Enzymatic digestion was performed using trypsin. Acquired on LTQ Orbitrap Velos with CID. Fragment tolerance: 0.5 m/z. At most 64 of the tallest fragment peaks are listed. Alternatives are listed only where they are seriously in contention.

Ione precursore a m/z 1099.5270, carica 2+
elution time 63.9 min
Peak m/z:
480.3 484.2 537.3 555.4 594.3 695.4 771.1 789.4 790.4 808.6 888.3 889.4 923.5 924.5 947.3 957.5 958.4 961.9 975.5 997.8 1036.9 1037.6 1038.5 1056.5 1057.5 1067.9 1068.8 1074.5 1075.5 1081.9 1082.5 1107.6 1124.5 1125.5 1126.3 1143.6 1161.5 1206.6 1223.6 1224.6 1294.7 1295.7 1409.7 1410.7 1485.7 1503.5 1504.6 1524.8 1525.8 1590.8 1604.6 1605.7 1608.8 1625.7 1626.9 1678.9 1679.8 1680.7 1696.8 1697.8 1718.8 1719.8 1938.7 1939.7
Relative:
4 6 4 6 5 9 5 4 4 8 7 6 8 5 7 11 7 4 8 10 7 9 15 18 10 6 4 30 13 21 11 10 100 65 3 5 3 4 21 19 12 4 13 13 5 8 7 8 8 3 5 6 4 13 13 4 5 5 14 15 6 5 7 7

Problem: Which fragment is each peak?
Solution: y4 at 480.3, y5 at 594.3, y6 at 695.4, y7 at 808.6, y8 at 923.5, y9 at 1037.6, y10 at 1124.5, y11 at 1223.6, y12 at 1294.7, y13 at 1409.7, y14 at 1524.8, y15 at 1625.7, y16 at 1696.8, b8 at 789.4, b10 at 975.5, b11 at 1074.5, b12 at 1161.5, b16 at 1604.6, b17 at 1718.8, b19 at 1938.7, y7-H2O at 790.4, y11-NH3 at 1206.6, y15-NH3 at 1608.8, y16-H2O at 1678.9, y16-NH3 at 1679.8, b5-H2O at 484.2, b6-H2O at 555.4, b10-H2O at 957.5, b11-H2O at 1056.5, b12-H2O at 1143.6, b15-H2O at 1485.7, y8 iso1 at 924.5, b10-H2O iso1 at 958.4, b11-H2O iso1 at 1057.5, b11 iso1 at 1075.5, y10 iso1 at 1125.5, y11 iso1 at 1224.6, y12 iso1 at 1295.7, y13 iso1 at 1410.7, y14 iso1 at 1525.8, b16 iso1 at 1605.7, y15 iso1 at 1626.9, y16-NH3 iso1 at 1680.7, y16 iso1 at 1697.8, b17 iso1 at 1719.8, b19 iso1 at 1939.7

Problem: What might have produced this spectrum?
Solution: SVTDVATDDAVSNDLTNGYLK, 99%

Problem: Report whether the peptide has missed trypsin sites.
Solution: There are none.

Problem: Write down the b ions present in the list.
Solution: b8, b10, b11, b12, b16, b17 and b19.

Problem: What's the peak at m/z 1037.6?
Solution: The identity of the m/z 1037.6 peak is y9: the last 9 residues (NDLTNGYLK), charge 1+.

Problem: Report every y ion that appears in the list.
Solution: y4, y5, y6, y7, y8, y9, y10, y11, y12, y13, y14, y15 and y16.